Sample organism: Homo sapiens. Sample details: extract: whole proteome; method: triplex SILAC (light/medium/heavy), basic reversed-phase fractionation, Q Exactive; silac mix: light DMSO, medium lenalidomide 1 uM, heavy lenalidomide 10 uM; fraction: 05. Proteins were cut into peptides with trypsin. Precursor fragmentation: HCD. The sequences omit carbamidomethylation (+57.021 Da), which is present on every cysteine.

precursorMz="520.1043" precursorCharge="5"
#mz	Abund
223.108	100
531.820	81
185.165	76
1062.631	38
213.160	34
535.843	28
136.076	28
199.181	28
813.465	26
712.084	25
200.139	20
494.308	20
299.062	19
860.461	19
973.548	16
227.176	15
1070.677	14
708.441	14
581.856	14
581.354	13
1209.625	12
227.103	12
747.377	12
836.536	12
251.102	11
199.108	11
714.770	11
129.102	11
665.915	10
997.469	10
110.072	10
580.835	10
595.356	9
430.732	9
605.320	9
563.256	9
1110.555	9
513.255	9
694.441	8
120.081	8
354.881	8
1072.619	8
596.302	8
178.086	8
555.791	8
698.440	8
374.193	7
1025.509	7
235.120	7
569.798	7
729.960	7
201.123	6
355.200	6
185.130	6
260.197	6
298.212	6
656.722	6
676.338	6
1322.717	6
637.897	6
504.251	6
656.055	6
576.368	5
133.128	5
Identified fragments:
260.197	y2 +LK
494.308	y4 +PH
595.356	y5 +T
708.441	y6 +L
836.536	y7 +K
1062.631	y9 +PE
531.820	y9^2+
354.881	y9^3+
581.354	y10^2+ +V
637.897	y11^2+ +L
694.441	y12^2+ +L
729.960	y13^2+ +A
656.055	y17^3+
712.084	y19^3+ +PA
213.160	b2 +VL
1025.509	b9
513.255	b9^2+
569.798	b10^2+ +I
1209.625	b11 +A
605.320	b11^2+
1322.717	b12 +L
129.102	y1-18
504.251	b9-18^2+
185.165	a2
185.130	int. IA
199.108	int. TP
199.181	int. LL-28
201.123	int. LS
223.108	int. SY-28
227.103	int. PE
227.176	int. LL
235.120	int. PH
251.102	int. SY
298.212	int. IAL
355.200	int. PEK
563.256	int. PAHEQ
676.338	int. PAHEQI
110.072	Imm-H
136.076	Imm-Y
581.856	y10^2+ isotope
Peptide call: VLSYPAHEQIALLVPEKLTPHLK - 99%
Modifications: none
Calculated monoisotopic mass: 2595.4788 Da
Precursor mass error: +2.4 ppm
Explained intensity: 71%
Bonds covered: 14 of 22
From protein: Endoplasmic reticulum aminopeptidase 2 (ERAP2, Q6P179)
Taxon: Homo sapiens
Neutral mass: 2595.485 Da
Order taken from the database: V1-L2, S3-Y4, P5-A6, H7-Q9, P15-E16, P20-H21, L22-K23